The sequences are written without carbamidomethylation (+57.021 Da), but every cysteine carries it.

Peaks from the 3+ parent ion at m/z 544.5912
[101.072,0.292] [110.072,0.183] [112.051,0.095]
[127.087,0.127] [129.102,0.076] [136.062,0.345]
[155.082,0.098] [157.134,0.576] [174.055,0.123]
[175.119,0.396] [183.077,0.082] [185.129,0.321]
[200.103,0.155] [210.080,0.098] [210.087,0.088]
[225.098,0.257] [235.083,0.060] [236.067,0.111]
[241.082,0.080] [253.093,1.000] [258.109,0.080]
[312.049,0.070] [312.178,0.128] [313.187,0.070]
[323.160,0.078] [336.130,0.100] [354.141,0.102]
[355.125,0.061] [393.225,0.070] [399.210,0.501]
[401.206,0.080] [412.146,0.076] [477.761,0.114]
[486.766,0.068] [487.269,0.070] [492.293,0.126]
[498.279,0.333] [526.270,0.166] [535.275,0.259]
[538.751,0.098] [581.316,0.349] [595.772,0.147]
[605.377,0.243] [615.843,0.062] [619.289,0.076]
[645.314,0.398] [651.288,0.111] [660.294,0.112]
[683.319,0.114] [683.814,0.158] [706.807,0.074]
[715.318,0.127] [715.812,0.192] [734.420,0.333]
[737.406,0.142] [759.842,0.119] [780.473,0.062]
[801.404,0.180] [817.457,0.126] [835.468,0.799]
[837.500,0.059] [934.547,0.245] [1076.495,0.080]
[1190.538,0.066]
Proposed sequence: LAQENGW[Dioxidation]GVM[Oxidation]VSHR 0.90
Precursor mass error: -0.3 ppm | Source protein: Gamma-enolase (Eno2, P17183) | Position in protein: 359-372 | Neutral mass: 1630.752 Da | Order taken from the database: G6-W7, G8-V9
Matched peaks:
m/z 101.072: Imm-Q
m/z 110.072: Imm-H
m/z 157.134: a2
m/z 175.119: y1
m/z 185.129: b2
m/z 312.178: y2
m/z 313.187: b3
m/z 323.160: y5^2+
m/z 399.210: y3
m/z 401.206: y7^2+
m/z 498.279: y4
m/z 538.751: y9^2+
m/z 581.316: y5-64
m/z 595.772: y10^2+
m/z 645.314: y5
m/z 651.288: y11-18^2+
m/z 660.294: y11^2+
m/z 715.318: y12-18^2+
m/z 715.812: y12-17^2+
m/z 737.406: y7-64
m/z 759.842: y13^2+
m/z 801.404: y7
m/z 1076.495: y9
m/z 1190.538: y10

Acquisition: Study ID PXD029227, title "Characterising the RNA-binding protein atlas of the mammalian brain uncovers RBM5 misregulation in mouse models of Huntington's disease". The sample was obtained from Mus musculus. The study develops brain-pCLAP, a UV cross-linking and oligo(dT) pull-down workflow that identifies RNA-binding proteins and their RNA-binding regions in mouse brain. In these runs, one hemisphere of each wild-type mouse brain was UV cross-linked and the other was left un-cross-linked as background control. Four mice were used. Sample conditions: material: brain hemisphere dissociated cells; genotype: wild type (R6/2 littermate); treatment: not cross-linked; extract: oligo(dT) pull-down of RNA-bound peptides; method: Q Exactive HF, C18 nanoLC, DDA. Proteolysis was carried out with trypsin. Fragmentation = HCD.